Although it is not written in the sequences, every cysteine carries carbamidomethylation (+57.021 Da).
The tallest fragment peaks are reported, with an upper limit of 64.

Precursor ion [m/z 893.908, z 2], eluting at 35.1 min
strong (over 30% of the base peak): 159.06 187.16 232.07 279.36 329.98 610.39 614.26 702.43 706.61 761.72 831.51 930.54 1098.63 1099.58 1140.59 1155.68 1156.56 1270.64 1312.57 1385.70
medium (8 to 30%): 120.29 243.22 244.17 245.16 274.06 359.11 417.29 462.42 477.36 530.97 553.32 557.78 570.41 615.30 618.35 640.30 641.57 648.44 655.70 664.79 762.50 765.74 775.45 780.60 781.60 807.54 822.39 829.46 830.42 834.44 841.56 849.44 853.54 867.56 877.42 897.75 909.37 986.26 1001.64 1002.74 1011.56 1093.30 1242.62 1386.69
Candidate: DASQDDGPAVERPSTEL
Estimated probability: 99%
Lower-ranked matches: none in contention
Chemical formula: C72H115N21O32; Share of listed intensity explained: 38%; Backbone bonds with an ion: 10 of 16; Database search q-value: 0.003; Order taken from the database: D1-A2, R12-L17
Annotation:
ion	m/z
y6+	702.43
y7+	831.51
y8+	930.54
y9+	1001.64
y10+	1098.63
y11+	1155.68
y12+	1270.64
y13+	1385.70
b2+	187.16
b3+	274.06
y2-H2O+	243.22
b6-H2O+	614.26
a2+	159.06
y10+ M+1	1099.58
y11+ M+1	1156.56
y13+ M+1	1386.69

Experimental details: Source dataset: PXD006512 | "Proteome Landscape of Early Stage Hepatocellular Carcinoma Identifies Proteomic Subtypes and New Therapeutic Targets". Sample organism: Homo sapiens. The proteins underwent trypsin digestion. Tandem mass spectra were obtained on Orbitrap Fusion by means of HCD fragmentation. Fragment tolerance: 0.5 m/z.